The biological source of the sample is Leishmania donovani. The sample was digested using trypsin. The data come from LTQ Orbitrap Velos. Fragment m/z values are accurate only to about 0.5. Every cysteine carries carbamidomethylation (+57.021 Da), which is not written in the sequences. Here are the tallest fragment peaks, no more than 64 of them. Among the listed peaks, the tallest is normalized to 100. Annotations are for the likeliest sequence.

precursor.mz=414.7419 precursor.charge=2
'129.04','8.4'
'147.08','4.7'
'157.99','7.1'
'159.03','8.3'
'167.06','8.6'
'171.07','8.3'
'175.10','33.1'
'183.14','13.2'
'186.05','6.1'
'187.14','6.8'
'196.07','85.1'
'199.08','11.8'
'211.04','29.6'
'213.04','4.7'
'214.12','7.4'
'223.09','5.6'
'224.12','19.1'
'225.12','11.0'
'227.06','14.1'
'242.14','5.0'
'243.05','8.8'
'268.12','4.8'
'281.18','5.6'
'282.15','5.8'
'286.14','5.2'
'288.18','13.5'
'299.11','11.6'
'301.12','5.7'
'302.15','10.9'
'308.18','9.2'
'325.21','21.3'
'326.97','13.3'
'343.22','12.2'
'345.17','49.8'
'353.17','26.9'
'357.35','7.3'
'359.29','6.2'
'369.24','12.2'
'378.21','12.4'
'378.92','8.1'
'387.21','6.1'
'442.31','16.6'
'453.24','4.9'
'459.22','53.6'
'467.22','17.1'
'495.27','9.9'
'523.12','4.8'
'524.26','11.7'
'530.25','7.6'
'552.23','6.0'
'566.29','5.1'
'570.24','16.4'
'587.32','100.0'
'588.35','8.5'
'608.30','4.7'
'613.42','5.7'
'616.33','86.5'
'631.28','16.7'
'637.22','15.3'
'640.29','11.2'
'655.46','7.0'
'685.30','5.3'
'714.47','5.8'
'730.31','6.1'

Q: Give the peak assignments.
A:
ion	m/z
y1	175.10
y2	288.18
y3	345.17
y4	459.22
y5	530.25
y6	587.32
b2	242.14
b3	299.11
y1-NH3	157.99
y6-NH3	570.24
b2-H2O	224.12
b3-H2O	281.18
b3-NH3	282.15
b4-NH3	353.17
b5-NH3	467.22
b6-NH3	524.26
b7-NH3	637.22
a2	214.12
y6 isotope	588.35

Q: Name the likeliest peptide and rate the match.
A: QLGANGIR
ID confidence: high, 99%

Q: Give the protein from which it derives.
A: Trypanothione reductase (TPR, P39050), residues 241 to 248 (other genes whose proteins hold it: 2).